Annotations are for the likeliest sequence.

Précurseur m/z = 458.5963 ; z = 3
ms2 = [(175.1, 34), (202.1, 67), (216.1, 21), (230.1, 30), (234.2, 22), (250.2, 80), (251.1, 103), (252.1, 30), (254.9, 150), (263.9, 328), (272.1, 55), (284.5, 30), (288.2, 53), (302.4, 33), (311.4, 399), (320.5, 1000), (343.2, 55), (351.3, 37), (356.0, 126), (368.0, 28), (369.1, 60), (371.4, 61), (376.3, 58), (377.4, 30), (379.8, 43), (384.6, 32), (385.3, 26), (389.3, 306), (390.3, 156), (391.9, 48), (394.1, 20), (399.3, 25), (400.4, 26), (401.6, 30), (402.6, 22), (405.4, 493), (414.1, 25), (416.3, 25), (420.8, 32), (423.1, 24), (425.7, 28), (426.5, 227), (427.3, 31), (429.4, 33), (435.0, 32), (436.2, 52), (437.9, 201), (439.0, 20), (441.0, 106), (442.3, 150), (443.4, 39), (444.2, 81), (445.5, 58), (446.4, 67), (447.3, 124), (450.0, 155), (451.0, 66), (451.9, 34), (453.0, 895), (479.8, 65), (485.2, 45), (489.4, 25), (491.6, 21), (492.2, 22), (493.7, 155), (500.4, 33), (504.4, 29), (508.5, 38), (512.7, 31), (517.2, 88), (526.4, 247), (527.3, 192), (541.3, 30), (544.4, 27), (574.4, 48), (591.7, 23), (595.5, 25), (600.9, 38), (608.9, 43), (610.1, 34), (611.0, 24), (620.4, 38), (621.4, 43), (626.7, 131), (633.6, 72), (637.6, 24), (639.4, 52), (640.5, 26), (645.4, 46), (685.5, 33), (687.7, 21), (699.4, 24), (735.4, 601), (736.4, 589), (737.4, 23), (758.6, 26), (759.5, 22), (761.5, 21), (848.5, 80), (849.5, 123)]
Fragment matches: y1 at 175.1, y2 at 288.2, y3 at 389.3, y4 at 526.4, y4++ at 263.9, y5 at 639.4, y5++ at 320.5, b1 at 343.2, b3 at 620.4, b4 at 735.4, b5 at 848.5, b6++ at 493.7, y4-H2O++ at 254.9, precursor-H2O+++ at 453.0, y5 isotope at 640.5
Candidates, best first:
  [+229.1629]-LNYDIHTLR (98%)
Modifications: a TMT 6/10/11-plex tag on the N-terminus
Precursor error: +0.4 ppm
Share of listed intensity explained: 41%
Bonds covered: 7 of 8
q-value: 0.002
From protein: Melanoregulin (MREG, Q8N565)
Position in protein: 90-98
Species: Homo sapiens
Precursor neutral mass: 1372.767 Da

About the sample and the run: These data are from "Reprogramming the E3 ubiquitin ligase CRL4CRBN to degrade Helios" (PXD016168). Sampled organism(s): Homo sapiens. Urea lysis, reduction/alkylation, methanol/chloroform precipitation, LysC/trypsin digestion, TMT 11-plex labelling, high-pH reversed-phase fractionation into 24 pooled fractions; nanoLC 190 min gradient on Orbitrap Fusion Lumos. The protein sample was treated with trypsin for digestion. These are CID spectra acquired on Orbitrap Fusion Lumos. The fragment scans are low resolution (about ±0.5 m/z).